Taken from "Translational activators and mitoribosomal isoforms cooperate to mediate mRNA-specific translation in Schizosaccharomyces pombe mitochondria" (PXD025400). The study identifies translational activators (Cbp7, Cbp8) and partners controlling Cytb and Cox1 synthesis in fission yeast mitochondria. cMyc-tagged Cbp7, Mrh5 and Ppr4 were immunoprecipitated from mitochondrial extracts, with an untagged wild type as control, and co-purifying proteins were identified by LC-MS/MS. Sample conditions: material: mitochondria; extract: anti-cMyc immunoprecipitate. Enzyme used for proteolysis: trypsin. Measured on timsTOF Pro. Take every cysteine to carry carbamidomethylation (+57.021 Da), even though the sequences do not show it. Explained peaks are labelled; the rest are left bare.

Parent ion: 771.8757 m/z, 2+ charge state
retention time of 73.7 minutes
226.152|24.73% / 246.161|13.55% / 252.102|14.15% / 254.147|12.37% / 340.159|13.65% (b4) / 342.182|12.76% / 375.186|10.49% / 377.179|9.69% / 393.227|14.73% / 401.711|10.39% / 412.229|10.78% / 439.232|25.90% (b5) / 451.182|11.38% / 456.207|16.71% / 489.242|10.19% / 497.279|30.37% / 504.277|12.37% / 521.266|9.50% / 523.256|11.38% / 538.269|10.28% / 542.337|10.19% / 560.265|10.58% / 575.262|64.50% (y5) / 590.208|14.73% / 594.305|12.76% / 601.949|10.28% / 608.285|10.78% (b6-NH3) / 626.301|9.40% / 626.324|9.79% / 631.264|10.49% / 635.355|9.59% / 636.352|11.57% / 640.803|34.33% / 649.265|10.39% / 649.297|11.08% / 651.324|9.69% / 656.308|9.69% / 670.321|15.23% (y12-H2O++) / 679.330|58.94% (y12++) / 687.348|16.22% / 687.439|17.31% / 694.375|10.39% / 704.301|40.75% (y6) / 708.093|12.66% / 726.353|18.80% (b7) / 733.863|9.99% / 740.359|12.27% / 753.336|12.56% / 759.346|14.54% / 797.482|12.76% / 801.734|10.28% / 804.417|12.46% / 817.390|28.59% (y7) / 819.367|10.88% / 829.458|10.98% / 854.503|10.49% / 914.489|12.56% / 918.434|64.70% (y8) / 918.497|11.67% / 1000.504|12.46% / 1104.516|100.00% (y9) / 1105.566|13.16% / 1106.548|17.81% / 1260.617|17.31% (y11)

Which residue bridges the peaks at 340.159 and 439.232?
Spacing 99.073 -> valine (V), residue mass 99.068.

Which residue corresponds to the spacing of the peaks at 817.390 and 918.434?
Measured gap 101.044 versus residue mass 101.048: a match to threonine (T).

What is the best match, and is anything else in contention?
1. ANPGVWTLEPMDGR: 99%

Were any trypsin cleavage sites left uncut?
It has none.

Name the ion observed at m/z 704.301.
You are looking at y6 at m/z 704.301, which corresponds to the last 6 residues (EPMDGR), charge 1+.